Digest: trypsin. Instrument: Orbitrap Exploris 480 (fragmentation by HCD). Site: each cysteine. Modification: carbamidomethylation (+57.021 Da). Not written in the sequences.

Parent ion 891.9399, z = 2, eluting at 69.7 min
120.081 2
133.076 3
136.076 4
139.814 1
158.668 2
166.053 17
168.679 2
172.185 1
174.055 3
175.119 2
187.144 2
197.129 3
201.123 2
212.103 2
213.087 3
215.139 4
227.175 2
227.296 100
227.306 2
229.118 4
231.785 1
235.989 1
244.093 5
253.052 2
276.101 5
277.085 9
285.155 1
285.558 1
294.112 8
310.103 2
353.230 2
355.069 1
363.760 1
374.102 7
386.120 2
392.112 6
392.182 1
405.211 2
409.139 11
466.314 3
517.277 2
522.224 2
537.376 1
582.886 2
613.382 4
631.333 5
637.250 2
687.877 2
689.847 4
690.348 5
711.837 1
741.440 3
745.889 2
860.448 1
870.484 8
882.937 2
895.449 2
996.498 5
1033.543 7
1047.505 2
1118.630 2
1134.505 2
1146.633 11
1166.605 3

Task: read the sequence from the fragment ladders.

With m/z 891.9399 and charge 2+, the precursor has a neutral mass of 1781.865 Da.

Reading the y ions from the C-terminus, with water plus a proton (19.018) as the start:
y1 166.053: +147.035 = M(+15.99)
y2 294.112: +128.059 = Q
y3 409.139: +115.027 = D
y4 522.224: +113.085 = L/I
y5 637.250: +115.026 = D
The gap from the last y ion to the whole peptide (MH+) is 1145.62, which corresponds to a gap (residues unknown)

b ladder, starting at 1.007 for a proton, read from the N-terminus:
b? 353.230: +352.223 = a gap (residues unknown)
b? 466.314: +113.084 = L/I
b? 613.382: +147.068 = F
b? 741.440: +128.058 = Q
b? 870.484: +129.044 = E
b? 1033.543: +163.059 = Y
b? 1146.633: +113.090 = L/I

That gives [gap 352.223]LFQEYLDLDQM[+15.9949]; these steps do not settle the rest. Each L may be isoleucine.

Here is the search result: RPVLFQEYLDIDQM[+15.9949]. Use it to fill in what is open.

352.223 = RPV (calculated 352.222)
The whole peptide comes to 1781.866 Da, against 1781.865 measured.

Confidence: 99%
Marked peaks:
ion	m/z
y1	166.053
b9	1146.633
y3	409.139
y2-NH3	277.085
y2	294.112
b7	870.484
b8	1033.543
y3-NH3	392.112
y2-H2O	276.101
b10^2	631.333
imm Y	136.076
b5	613.382
b4	466.314
b6	741.440
a9	1118.630
b11^2	687.877
b8^2	517.277
y4	522.224
y5	637.250
b3	353.230
imm F	120.081
p-H2O^2	882.937
internal YLD	392.182